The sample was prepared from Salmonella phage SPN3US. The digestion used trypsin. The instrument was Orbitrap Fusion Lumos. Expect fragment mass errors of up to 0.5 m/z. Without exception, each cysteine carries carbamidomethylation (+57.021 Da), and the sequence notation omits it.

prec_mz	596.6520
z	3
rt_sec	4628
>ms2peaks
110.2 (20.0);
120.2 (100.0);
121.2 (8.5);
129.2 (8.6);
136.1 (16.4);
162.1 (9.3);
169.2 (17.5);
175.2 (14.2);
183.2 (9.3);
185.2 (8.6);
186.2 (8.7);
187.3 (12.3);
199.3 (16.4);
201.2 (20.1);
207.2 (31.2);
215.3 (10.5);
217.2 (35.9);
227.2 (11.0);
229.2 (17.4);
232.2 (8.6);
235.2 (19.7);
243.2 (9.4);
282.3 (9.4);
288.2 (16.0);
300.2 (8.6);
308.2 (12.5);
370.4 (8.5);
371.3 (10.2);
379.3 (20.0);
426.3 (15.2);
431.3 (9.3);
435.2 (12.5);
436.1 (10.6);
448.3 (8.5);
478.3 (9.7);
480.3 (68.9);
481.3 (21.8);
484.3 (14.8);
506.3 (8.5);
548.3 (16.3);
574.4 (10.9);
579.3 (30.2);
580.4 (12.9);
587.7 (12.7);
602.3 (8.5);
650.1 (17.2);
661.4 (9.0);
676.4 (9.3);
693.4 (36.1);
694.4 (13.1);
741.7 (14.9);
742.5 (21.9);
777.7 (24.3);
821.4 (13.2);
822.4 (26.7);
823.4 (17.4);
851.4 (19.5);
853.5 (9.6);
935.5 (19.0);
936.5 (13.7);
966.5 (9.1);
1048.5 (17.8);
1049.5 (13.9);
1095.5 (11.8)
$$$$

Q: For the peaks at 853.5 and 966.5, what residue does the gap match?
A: The spacing of 113.0 matches leucine or isoleucine (L/I), whose residue mass is 113.1.

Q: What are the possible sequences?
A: FSAPSHLLLENVTFGR [near certain, 99%]

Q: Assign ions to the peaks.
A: 110.2 -> imm. H; 120.2 -> imm. F; 175.2 -> y1; 207.2 -> a2; 217.2 -> b2-H2O; 232.2 -> y2; 235.2 -> b2; 288.2 -> b3-H2O; 379.3 -> y3; 480.3 -> y4; 481.3 -> y4 isotope; 548.3 -> b10(2+); 579.3 -> y5; 580.4 -> y5 isotope; 650.1 -> y11(2+); 693.4 -> y6; 694.4 -> y6 isotope; 777.7 -> y14(2+); 822.4 -> y7; 823.4 -> y7 isotope; 853.5 -> b8; 935.5 -> y8; 936.5 -> y8 isotope; 966.5 -> b9; 1048.5 -> y9; 1049.5 -> y9 isotope

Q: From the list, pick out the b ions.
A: b2, b8, b9 and b10.

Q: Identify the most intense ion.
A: It is imm. F at m/z 120.2: the immonium ion of phenylalanine.

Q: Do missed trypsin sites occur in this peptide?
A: It has none.